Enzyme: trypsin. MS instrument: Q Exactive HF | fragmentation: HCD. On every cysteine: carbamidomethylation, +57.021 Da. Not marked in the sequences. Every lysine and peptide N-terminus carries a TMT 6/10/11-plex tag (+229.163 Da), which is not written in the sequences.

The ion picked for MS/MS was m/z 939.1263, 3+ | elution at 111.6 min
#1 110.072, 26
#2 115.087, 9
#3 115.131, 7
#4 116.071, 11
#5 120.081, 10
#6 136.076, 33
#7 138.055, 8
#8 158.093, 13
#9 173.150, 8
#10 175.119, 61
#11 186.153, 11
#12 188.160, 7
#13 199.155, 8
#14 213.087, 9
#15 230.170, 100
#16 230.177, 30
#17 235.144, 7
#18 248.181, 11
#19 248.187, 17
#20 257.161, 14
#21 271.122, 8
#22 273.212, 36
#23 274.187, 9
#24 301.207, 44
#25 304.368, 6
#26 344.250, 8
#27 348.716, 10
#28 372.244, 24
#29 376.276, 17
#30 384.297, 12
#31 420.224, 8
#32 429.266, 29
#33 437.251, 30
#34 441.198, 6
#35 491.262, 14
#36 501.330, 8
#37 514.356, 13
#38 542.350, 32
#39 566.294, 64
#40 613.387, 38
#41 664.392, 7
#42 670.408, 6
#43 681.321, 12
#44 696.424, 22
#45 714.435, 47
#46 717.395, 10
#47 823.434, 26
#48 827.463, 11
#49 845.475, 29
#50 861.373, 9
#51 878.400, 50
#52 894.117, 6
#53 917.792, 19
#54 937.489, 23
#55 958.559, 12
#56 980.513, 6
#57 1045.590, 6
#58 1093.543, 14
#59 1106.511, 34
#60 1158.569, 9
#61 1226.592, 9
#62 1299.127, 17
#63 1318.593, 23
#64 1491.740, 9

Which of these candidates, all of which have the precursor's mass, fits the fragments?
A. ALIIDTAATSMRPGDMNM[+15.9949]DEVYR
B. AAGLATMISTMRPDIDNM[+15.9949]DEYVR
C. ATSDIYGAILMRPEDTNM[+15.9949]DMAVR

Candidate B, AAGLATMISTMRPDIDNM[+15.9949]DEYVR.

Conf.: secure, 99%
Fragment assignments:
tag ion 230.17
y4 566.29
y1 175.12
y7-CH4SO 878.40
b6 714.44
b1 301.21
b5 613.39
a1 273.21
y9-CH4SO 1106.51
Y immonium 136.08
b4 542.35
y3 437.25
b7 845.48
b3 429.27
b14(2+) 823.43
b2 372.24
y11-CH4SO 1318.59
b16(2+) 937.49
b6-H2O 696.42
prec-CH4SO(3+) 917.79
y2-NH3 257.16
a4 514.36
y1-NH3 158.09
b8 958.56
y5 681.32
b7-H2O 827.46
b12(2+) 717.40
y2 274.19
internal PD 213.09
a2 344.25
y3-NH3 420.22
b9 1045.59
internal PDID 441.20